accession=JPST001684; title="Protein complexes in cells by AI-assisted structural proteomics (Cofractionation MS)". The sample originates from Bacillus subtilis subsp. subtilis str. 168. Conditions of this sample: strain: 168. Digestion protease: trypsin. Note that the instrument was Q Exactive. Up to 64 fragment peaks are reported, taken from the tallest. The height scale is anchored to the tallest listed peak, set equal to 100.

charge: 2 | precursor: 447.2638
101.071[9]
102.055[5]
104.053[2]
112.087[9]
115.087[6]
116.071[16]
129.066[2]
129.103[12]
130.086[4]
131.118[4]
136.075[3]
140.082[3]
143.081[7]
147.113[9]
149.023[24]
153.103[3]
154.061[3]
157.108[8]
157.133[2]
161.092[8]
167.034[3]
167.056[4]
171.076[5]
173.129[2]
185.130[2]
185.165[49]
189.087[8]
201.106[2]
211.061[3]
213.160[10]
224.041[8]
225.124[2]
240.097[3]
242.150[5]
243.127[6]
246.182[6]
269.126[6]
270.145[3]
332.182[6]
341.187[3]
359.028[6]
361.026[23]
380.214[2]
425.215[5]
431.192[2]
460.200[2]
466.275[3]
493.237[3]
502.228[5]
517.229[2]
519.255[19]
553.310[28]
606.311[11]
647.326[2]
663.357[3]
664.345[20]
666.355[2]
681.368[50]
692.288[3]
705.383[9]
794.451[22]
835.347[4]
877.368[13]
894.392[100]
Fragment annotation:
681.368	y5
185.165	a2
553.310	y4
794.451	y6
664.345	y5-NH3
129.103	y1-H2O
213.160	b2
101.071	immonium Q
112.087	immonium R-NH3
147.113	y1
332.182	y5-H2O++
130.086	y1-NH3
466.275	y3
663.357	y5-H2O
136.075	immonium Y
341.187	y5++
Best match: VLQSYRK
Est. probability: 0.98
Not ruled out: none
Modifications: none
Chemical formula: C40H68N12O11
Theoretical neutral mass: 892.5131 Da
Mass error: -0.0 ppm
Matched intensity: 39%
Protein match: Uncharacterized protein YnbB (ynbB, P94479)
Position in protein: 40-46
Residues whose order the peaks leave open: Y5-R6